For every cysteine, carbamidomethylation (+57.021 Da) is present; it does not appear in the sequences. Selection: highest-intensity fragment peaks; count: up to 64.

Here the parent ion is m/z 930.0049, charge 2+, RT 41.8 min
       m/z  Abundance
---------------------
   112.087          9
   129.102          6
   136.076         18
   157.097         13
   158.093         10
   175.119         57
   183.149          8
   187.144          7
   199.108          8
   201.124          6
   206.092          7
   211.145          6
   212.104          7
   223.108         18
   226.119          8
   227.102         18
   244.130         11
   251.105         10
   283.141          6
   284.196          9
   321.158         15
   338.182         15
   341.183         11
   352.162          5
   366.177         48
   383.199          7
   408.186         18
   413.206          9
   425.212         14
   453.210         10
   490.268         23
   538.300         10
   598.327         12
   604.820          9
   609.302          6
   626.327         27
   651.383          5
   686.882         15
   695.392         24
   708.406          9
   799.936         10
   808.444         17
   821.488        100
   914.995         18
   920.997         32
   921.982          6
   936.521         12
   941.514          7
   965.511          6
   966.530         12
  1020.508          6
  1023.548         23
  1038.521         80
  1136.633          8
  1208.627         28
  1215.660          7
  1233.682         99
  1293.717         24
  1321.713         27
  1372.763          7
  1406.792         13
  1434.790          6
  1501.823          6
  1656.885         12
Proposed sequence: VGSPERPLSDLGLISYR
Posterior probability: 99%
Mods: none
Error: +0.2 ppm
Bond coverage: 15 of 16
Neutral mass: 1857.995 Da
Order not fixed by the main ion series: V1-G2
Explained peaks: y7 at 821.488 | y11 at 1233.682 | b10 at 1038.521 | y1 at 175.119 | prec-H2O++ at 920.997 | b12 at 1208.627 | b6 at 626.327 | b13 at 1321.713 | y12++ at 695.392 | a13 at 1293.717 | y9 at 1023.548 | immonium Y at 136.076 | int PE at 227.102 | y3-NH3 at 408.186 | int SY-CO at 223.108 | y14++ at 808.444 | y12-NH3++ at 686.882 | y2-NH3 at 321.158 | y2 at 338.182 | y3 at 425.212 | a14 at 1406.792 | b2 at 157.097 | a6 at 598.327 | y8 at 936.521 | b3 at 244.130 | b4 at 341.183 | y14-NH3++ at 799.936 | int SY at 251.105 | y1-NH3 at 158.093 | y4 at 538.300 | b12++ at 604.820 | int PLSD at 413.206 | immonium R-NH3 at 112.087 | y6 at 708.406 | int LGL at 284.196 | int PE-CO at 199.108 | y10 at 1136.633 | int PL-CO at 183.149 | b3-H2O at 226.119 | y12-NH3 at 1372.763 | b10-H2O at 1020.508 | b6-NH3 at 609.302 | b14 at 1434.790 | a2 at 129.102 | int PL at 211.145 | int LS at 201.124 | y5 at 651.383

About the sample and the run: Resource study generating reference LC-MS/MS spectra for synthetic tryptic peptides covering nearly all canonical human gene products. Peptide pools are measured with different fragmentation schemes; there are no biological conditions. The sample: run type: standard. Spectra were acquired by HCD fragmentation. Source: synthetic peptides.